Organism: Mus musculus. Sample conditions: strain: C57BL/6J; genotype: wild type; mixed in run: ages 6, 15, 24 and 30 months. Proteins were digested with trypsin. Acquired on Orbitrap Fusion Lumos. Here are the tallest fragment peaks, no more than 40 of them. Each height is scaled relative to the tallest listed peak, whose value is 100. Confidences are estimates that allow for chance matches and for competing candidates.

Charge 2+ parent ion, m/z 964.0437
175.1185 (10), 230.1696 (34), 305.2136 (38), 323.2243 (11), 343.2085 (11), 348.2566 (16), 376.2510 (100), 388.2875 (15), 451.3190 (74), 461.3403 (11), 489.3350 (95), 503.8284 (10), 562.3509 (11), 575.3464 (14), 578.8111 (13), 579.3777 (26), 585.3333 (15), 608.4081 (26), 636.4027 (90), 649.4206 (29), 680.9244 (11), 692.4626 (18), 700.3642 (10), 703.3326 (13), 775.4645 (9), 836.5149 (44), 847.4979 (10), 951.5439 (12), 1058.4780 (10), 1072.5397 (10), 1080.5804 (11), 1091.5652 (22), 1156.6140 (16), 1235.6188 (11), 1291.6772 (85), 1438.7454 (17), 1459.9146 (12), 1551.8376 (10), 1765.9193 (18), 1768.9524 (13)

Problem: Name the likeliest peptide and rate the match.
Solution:
1. [TMTpro]-ALFPNEDGSLQK[TMTpro], near certain

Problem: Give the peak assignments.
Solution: 305.21 (whole tag); 348.26 (a(1)); 376.25 (b(1)); 451.32 (y(1)); 461.34 (a(2)); 489.34 (b(2)); 562.35 (y(2)-NH3); 579.38 (y(2)); 608.41 (a(3)); 636.40 (b(3)); 692.46 (y(3)); 836.51 (y(5)); 847.50 (b(5)); 951.54 (y(6)); 1080.58 (y(7)); 1091.57 (b(7)); 1235.62 (b(9)); 1291.68 (y(9)); 1438.75 (y(10)); 1551.84 (y(11))

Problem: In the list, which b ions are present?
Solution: b1, b2, b3, b5, b7 and b9.

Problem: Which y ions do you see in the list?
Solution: y1, y2, y3, y5, y6, y7, y9, y10 and y11.

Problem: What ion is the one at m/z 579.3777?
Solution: The ion y(2) accounts for m/z 579.3777: the last 2 residues (QK), charge 1+.

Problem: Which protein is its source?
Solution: Heme-binding protein 1 (Hebp1, Q9R257), residues 85 to 96.